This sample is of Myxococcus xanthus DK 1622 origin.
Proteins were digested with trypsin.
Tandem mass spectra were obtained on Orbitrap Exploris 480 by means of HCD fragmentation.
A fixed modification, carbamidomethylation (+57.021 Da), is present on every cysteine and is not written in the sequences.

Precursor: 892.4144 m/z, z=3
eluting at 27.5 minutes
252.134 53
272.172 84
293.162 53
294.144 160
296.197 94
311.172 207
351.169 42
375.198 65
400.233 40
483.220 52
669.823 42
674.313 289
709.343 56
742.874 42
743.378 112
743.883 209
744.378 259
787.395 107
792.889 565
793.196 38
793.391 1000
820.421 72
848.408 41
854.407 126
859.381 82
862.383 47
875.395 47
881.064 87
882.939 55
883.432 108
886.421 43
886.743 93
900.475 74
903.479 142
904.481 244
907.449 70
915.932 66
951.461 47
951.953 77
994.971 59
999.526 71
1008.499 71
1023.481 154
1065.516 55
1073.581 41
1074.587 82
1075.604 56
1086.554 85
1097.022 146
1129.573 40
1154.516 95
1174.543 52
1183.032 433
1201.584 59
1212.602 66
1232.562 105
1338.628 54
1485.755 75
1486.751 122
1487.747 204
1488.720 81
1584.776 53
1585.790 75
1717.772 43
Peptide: NPVGDFGSAITYDHDGEILPSDEAR
P(correct): 99%
Could also be: none found
PTMs: none
Theoretical neutral mass: 2674.2147 Da
Matched intensity: 36%
Bonds covered: 16 of 24
Residues the ladder does not order: N1-P2, T11-D13, G16-E17, P20-D22, E23-R25
Explained peaks: 375.198 = y3 | 674.313 = y6 | 787.395 = y7 | 900.475 = y8 | 1086.554 = y10 | 1201.584 = y11 | 1338.628 = y12 | 669.823 = y12 2+ | 1717.772 = y15 | 859.381 = y15 2+ | 915.932 = y16 2+ | 951.461 = y17 2+ | 994.971 = y18 2+ | 1023.481 = y19 2+ | 1097.022 = y20 2+ | 1154.516 = y21 2+ | 1183.032 = y22 2+ | 1232.562 = y23 2+ | 311.172 = b3 | 483.220 = b5 | 293.162 = b3-H2O | 294.144 = b3-NH3 | 351.169 = b4-NH3 | 886.421 = precursor-H2O 3+ | 886.743 = precursor-NH3 3+